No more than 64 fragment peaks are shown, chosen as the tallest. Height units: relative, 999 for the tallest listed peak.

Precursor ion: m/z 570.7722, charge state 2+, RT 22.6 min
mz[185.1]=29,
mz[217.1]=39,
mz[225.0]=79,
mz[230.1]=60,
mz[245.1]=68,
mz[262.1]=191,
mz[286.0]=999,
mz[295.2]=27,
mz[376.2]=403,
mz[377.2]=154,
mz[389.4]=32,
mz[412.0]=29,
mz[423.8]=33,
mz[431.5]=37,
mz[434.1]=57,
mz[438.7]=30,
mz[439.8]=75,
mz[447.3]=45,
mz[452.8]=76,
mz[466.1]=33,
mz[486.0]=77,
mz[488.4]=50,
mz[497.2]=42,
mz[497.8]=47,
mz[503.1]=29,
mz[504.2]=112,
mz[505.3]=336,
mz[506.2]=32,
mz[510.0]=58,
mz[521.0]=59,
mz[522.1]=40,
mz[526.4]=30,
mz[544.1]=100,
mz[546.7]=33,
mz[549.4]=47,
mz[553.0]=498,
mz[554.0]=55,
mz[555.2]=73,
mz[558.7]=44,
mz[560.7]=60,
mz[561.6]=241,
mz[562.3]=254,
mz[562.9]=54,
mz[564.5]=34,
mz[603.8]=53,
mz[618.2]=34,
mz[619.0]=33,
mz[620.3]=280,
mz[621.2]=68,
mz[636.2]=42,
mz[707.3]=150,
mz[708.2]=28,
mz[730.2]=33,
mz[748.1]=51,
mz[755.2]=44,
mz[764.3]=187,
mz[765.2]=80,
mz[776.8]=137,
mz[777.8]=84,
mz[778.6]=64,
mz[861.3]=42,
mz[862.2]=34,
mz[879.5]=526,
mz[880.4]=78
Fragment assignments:
- 376.2: y1
- 505.3: y2
- 620.3: y3
- 707.3: y4
- 764.3: y5
- 879.5: y6
- 262.1: b2
- 434.1: b4
- 636.2: b6
- 861.3: y6-H2O
- 245.1: b2-NH3
- 503.1: b5-H2O
- 504.2: b5-NH3
- 618.2: b6-H2O
- 748.1: b7-NH3
- 561.6: parent-H2O^2
- 506.2: y2 M+1
- 621.2: y3 M+1
- 708.2: y4 M+1
- 880.4: y6 M+1
Candidate sequences:
* FNDGSDEK[TMT6plex], probability 0.99
Formula: C45[13C]4H74N11[15N]O19
Calculated monoisotopic mass: 1139.5298 Da
Error: +0.1 ppm
Share of listed intensity explained: 43%
Backbone bonds with an ion: 6 of 7
Source protein: ATP synthase F(1) complex subunit alpha, mitochondrial (ATP5F1A, P25705)
Protein positions: 232-239
Taxon: Homo sapiens
Observed mass: 1139.530 Da
Residues the ladder does not order: F1-N2

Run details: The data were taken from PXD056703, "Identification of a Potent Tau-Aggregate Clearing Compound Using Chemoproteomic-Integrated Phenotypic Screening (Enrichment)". In terms of species, the sample is from Homo sapiens. Digestion enzyme: trypsin. Acquired on Orbitrap Fusion Lumos with CID. The fragment scans are low resolution (about ±0.5 m/z).